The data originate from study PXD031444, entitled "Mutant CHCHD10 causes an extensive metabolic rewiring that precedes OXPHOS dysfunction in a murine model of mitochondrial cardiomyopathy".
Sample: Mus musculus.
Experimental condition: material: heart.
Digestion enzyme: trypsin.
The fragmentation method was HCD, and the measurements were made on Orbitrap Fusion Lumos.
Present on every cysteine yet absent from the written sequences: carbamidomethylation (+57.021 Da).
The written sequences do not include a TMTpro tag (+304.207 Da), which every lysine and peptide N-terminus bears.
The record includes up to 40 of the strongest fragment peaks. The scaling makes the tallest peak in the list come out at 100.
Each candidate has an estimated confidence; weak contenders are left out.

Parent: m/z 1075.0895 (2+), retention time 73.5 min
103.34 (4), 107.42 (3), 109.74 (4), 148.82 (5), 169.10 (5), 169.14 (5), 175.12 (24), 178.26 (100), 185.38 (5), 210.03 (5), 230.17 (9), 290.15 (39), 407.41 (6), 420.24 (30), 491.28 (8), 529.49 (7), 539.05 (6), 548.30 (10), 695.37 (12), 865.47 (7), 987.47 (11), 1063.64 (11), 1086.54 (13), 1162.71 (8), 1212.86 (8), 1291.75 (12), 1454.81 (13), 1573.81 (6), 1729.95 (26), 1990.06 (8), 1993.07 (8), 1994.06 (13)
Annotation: {"y1": 175.12, "y2": 290.15, "y6": 1063.64, "y7": 1162.71, "y8": 1291.75, "y9": 1454.81, "y12": 1729.95, "y12++": 865.47, "b1": 420.24, "b2": 491.28, "b3": 548.30, "b4": 695.37, "b6": 987.47, "b7": 1086.54}
Top hit: DAGFYEVILKDDR, high, 99%
Elemental formula: C85[13C]14H155N19[15N]4O29; Monoisotopic mass: 2148.1712 Da; Explained intensity: 52%; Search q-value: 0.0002; Organism: Mus musculus; Observed mass: 2148.164 Da; Stretches of unproven order: I8-D11